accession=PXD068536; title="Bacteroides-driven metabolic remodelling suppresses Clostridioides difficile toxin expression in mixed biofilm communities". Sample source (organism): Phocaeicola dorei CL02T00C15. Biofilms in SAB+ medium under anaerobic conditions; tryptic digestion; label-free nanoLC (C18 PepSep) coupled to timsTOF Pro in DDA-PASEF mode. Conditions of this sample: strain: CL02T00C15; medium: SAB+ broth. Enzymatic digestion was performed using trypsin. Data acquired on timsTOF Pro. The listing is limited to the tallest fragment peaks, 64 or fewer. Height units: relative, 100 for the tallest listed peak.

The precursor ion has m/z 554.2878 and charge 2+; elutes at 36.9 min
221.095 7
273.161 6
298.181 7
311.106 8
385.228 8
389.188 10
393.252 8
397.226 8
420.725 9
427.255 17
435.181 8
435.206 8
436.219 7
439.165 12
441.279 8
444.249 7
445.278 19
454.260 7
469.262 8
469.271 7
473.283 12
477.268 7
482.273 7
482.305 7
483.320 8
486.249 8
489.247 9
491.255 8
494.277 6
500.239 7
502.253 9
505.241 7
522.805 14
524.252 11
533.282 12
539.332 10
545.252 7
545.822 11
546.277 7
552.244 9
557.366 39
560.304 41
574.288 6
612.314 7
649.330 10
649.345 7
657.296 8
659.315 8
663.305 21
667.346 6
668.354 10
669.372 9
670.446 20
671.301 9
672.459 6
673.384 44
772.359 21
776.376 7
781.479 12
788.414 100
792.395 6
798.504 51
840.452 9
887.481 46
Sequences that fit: {"GYVDIDGLQK": "99%"}
Modifications: none
Monoisotopic mass: 1106.5608 Da
Precursor error: +0.2 ppm
Matched intensity: 34%
Bond coverage: 5 of 9
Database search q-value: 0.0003
Measured neutral mass: 1106.561 Da
Stretches of unproven order: G1-Y2, G7-K10
Annotated peaks:
b2: 221.095
b4: 435.181
y8^2: 444.249
y4: 445.278
y5: 560.304
b6: 663.305
y6: 673.384
y7: 788.414
y8: 887.481